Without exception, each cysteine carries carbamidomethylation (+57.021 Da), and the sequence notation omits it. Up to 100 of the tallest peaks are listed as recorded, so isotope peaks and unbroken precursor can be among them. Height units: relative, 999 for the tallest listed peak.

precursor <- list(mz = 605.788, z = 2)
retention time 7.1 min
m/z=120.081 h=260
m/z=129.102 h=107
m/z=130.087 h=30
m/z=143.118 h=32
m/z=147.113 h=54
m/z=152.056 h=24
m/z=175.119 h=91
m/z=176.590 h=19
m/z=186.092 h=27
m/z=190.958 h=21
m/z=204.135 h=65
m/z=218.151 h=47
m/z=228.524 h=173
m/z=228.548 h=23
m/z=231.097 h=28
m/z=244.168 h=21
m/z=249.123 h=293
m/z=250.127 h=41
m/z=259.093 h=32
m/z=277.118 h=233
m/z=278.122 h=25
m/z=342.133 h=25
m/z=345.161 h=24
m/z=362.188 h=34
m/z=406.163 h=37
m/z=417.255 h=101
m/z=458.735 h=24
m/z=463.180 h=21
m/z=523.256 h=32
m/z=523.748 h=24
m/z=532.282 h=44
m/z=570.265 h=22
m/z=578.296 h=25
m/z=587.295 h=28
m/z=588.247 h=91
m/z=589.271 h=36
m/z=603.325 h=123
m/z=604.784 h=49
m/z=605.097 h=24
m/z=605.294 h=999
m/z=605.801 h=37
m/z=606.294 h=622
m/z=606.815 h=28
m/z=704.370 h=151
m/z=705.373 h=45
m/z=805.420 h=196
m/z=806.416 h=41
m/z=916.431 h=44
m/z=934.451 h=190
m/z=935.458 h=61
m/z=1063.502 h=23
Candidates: no confident match
Precursor neutral mass: 1209.561 Da

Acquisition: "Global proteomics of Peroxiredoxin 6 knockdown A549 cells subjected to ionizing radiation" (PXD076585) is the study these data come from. Organism: Homo sapiens. Sample details: strain: A549; material: cells. enzyme=trypsin. Run on Orbitrap Exploris 480, fragmented with HCD.